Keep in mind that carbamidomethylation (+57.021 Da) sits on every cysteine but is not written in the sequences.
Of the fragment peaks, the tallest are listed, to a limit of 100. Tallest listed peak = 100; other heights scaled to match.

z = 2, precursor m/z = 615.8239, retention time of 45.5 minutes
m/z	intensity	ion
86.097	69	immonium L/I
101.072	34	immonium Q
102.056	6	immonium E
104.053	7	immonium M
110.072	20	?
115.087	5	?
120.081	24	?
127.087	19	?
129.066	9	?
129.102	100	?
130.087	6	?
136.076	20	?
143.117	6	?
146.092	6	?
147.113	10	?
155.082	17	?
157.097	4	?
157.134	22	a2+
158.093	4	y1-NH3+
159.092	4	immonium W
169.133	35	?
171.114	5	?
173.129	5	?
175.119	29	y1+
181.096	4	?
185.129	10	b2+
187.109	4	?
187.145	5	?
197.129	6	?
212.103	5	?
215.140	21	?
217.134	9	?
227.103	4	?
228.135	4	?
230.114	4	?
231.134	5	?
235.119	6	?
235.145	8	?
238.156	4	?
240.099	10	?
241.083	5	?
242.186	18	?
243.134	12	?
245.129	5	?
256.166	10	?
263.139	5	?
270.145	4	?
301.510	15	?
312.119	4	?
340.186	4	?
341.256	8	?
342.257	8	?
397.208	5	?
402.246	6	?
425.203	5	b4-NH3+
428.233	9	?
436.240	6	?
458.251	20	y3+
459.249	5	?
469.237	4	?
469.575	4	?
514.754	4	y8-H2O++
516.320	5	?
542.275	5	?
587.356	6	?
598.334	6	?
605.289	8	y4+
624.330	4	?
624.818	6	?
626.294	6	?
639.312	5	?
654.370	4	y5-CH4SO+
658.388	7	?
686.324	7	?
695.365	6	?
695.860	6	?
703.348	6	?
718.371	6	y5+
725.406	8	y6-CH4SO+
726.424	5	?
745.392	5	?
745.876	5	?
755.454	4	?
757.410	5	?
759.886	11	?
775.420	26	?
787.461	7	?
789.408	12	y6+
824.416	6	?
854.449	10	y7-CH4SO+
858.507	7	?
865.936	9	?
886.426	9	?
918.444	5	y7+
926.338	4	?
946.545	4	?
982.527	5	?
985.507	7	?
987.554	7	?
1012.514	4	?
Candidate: ALQEALM[+15.9949]PWR (90%)
Formula: C55H87N15O15S
Cleavages seen: 7 of 9
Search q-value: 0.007
Residues the ladder does not order: A1-L2, P8-W9

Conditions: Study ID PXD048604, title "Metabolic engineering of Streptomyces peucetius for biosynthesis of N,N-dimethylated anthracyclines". The biological material was derived from Streptomyces peucetius subsp. caesius. Cleavage enzyme: trypsin. The peptide ions were fragmented by HCD; the mass spectrometer was Q Exactive HF.